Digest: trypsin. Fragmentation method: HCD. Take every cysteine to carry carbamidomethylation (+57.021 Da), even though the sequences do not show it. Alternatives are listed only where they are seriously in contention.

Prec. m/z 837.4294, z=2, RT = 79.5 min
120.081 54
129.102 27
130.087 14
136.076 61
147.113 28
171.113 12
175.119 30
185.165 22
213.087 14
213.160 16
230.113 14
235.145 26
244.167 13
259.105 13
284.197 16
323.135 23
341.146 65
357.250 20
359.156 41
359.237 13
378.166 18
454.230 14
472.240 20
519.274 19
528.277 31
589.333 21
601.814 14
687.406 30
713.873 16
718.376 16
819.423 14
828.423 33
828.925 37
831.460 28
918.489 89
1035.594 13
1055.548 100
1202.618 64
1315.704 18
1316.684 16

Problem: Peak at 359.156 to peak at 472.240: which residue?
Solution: gap=113.084; residue=leucine or isoleucine (L/I); residue mass=113.084

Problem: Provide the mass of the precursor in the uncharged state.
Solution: The expression (m/z − 1.00728) × 2 evaluates to 1672.844 Da.

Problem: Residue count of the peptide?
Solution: Its length is 14 residues.

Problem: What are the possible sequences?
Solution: ETQLFHSLETELAR
Estimated confidence: 0.99
Close rivals: -

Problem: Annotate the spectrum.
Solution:
- imm(F), 120.081
- y1, 175.119
- b2-H2O, 213.087
- int(TQ), 230.113
- b3-H2O, 341.146
- b3, 359.156
- y3, 359.237
- b4-H2O, 454.230
- b4, 472.240
- y9-H2O^2, 519.274
- y9^2, 528.277
- y5, 589.333
- y10^2, 601.814
- y12-NH3^2, 713.873
- y6, 718.376
- precursor-H2O^2, 828.423
- precursor-NH3^2, 828.925
- y7, 831.460
- y8, 918.489
- y9, 1055.548
- y10, 1202.618
- y11, 1315.704

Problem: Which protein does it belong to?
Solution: Transcobalamin 1 (TCN1, A0A0B4UD87, Leucoraja erinaceus), residues 64 to 77.

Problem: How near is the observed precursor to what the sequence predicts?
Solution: The calculated m/z comes out at 837.4283, for an error of +1.3 ppm.